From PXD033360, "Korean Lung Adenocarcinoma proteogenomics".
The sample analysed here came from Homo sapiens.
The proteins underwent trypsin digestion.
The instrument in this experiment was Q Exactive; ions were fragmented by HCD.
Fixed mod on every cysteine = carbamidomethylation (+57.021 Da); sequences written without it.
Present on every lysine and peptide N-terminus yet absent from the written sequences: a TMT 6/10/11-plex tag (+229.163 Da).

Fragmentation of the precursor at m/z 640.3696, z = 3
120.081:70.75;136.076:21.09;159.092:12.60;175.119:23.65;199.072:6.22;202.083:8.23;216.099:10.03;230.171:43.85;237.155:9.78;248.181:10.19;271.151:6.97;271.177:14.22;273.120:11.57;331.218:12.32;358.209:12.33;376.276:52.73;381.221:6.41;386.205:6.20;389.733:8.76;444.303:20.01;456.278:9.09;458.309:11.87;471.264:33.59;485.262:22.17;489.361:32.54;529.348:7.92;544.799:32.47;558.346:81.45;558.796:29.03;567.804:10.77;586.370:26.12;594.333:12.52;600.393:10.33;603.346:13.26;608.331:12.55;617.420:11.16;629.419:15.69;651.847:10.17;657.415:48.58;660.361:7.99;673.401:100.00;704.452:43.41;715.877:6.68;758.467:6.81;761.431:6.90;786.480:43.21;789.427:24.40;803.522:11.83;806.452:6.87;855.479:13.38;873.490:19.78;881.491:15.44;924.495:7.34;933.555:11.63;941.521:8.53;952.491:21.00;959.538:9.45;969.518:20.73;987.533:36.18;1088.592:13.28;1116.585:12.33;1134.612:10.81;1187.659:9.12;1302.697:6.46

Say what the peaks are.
{"y1": 376.276, "y2": 489.361, "y3": 617.420, "y4": 704.452, "y5": 803.522, "b2^2": 237.155, "b4": 806.452, "b5": 969.518, "b5^2": 485.262, "b6": 1116.585, "b6^2": 558.796, "b7^2": 608.331, "b8": 1302.697, "b8^2": 651.847, "b9^2": 715.877, "y3-17": 600.393, "y6-17": 933.555, "b2-17": 456.278, "b3-17": 603.346, "b4-17": 789.427, "b5-17": 952.491, "a5": 941.521, "a6": 1088.592, "internal-SQ": 216.099, "immonium F": 120.081, "immonium Y": 136.076, "immonium W": 159.092, "cleaved tag": 230.171}

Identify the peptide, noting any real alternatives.
SRFWYFVSQLK
Assignment confidence: 0.99